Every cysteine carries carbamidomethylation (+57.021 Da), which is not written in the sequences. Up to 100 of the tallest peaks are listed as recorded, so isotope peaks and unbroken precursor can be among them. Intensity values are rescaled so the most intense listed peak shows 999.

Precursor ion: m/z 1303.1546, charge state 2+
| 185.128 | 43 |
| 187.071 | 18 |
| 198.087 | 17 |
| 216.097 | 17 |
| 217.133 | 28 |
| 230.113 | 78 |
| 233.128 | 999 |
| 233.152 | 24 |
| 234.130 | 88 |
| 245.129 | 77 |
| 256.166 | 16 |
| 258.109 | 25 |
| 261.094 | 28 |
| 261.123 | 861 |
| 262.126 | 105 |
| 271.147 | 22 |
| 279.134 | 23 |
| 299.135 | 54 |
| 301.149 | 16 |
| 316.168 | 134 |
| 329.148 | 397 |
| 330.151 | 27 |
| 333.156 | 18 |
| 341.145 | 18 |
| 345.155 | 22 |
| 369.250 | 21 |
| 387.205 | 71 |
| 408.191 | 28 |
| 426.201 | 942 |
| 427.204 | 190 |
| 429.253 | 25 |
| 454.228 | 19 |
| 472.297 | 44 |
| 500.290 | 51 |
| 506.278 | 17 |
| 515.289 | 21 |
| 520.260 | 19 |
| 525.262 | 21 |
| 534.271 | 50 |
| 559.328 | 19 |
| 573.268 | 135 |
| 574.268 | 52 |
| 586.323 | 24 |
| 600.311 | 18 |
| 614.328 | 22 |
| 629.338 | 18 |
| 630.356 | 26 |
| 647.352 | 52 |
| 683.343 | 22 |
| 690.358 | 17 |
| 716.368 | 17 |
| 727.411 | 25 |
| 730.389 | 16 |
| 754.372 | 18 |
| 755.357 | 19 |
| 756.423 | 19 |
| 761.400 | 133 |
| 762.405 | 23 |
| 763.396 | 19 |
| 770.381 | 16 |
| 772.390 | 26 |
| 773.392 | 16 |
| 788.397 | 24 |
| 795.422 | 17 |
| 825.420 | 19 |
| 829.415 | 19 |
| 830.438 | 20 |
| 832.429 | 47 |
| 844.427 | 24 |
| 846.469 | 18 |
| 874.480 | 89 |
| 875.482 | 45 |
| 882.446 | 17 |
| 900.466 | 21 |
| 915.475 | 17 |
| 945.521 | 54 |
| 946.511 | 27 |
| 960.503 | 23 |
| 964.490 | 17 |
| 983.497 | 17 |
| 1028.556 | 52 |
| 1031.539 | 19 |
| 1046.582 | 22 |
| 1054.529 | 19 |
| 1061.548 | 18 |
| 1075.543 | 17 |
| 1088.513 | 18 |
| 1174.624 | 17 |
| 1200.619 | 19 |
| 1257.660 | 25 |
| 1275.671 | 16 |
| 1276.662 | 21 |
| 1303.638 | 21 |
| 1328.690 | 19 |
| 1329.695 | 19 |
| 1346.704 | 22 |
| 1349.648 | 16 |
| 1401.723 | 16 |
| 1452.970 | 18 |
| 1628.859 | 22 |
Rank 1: LAMLAFGGIATQTALGEATQSFPYF (secure, 99%)
Chemical formula: C121H181N27O35S
Monoisotopic mass: 2604.2934 Da
Explained intensity: 44%
Backbone bonds with an ion: 15 of 24
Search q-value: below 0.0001
Organism: Phaeodactylum tricornutum
Residues the ladder does not order: L1-A2, L15-S21, Y24-F25
Ion assignments:
  426.201 y3+
  329.148 y2+
  427.204 y3+ M+1
  573.268 y4+
  316.168 b3+
  761.400 b8+
  874.480 b9+
  387.205 internal AMLA
  945.521 b10+
  1028.556 b11-H2O+
  574.268 y4+ M+1
  647.352 b6+
  500.290 b5+
  875.482 b9+ M+1
  472.297 a5+
  185.128 b2+
  408.191 y3-H2O+
  330.151 y2+ M+1
  1257.660 b13-H2O+
  429.253 b4+
  258.109 internal GEA
  762.405 b8+ M+1
  1046.582 b11+
  1346.704 b14+
  1329.695 b14-NH3+
  1328.690 b14-H2O+
  333.156 internal AFGG
  629.338 b6-H2O+
  1174.624 b12+
  301.149 internal ATQ
  1275.671 b13+

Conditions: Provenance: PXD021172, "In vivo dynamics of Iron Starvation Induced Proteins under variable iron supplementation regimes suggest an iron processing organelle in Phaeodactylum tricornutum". Species: Phaeodactylum tricornutum. Sample conditions: material: cells. Proteolysis: trypsin. The mass spectrometer was Q Exactive Plus.